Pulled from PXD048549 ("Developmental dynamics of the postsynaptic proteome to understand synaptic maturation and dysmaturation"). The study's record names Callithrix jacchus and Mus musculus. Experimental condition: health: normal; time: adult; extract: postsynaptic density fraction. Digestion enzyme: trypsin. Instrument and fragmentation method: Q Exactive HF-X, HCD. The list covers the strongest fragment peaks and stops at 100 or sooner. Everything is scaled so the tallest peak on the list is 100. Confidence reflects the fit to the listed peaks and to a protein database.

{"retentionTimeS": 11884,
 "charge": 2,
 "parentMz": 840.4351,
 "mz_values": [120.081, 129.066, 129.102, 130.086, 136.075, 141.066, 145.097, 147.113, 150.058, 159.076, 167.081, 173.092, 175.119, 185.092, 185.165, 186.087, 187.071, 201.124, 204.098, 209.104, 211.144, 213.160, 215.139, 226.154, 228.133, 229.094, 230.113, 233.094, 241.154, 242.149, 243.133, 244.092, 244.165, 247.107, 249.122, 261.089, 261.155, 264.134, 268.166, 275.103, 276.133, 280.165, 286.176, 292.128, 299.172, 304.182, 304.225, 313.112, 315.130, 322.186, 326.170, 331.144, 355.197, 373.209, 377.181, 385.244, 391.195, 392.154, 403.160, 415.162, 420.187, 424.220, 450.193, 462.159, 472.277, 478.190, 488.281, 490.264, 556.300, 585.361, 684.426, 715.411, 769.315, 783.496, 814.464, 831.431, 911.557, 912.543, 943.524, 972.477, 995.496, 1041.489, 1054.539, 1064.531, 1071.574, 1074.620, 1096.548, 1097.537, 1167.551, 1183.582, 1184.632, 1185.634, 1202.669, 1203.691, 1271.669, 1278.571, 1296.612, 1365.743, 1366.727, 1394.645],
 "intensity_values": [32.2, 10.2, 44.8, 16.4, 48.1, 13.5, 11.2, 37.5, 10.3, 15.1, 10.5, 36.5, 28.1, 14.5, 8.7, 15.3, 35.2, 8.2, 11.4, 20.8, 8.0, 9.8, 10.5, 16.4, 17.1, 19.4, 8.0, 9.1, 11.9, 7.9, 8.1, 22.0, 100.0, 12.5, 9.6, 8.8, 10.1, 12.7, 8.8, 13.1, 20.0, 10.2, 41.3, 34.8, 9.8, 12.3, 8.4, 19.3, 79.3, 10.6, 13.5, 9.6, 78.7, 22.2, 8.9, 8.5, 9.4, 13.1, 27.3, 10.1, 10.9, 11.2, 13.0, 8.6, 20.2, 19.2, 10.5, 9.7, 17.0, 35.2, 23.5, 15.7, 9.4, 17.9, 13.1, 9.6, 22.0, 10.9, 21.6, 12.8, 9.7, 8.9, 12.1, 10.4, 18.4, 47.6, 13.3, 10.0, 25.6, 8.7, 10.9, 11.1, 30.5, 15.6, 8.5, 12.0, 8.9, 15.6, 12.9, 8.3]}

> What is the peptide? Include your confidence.
1. ADQYQYQVVLVEPK - 99%

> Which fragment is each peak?
244.165 [y2], 315.130 [b3], 355.197 [y3-H2O], 136.075 [Y immonium], 1074.620 [y9], 129.102 [y1-H2O], 147.113 [y1], 187.071 [b2], 585.361 [y5], 1202.669 [y10], 684.426 [y6], 373.209 [y3], 911.557 [y8], 472.277 [y4], 478.190 [b4], 783.496 [y7], 226.154 [y2-H2O], 130.086 [y1-NH3], 1365.743 [y11], 159.076 [a2], 326.170 [internal-VEP], 420.187 [internal-QYQ], 490.264 [internal-YQVV], 831.431 [parent-H2O++], 391.195 [internal-YQV], 769.315 [b6]

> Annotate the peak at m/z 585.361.
m/z 585.361 is assigned as y5, that is, the last 5 residues (LVEPK), charge 1+.

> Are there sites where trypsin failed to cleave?
Zero.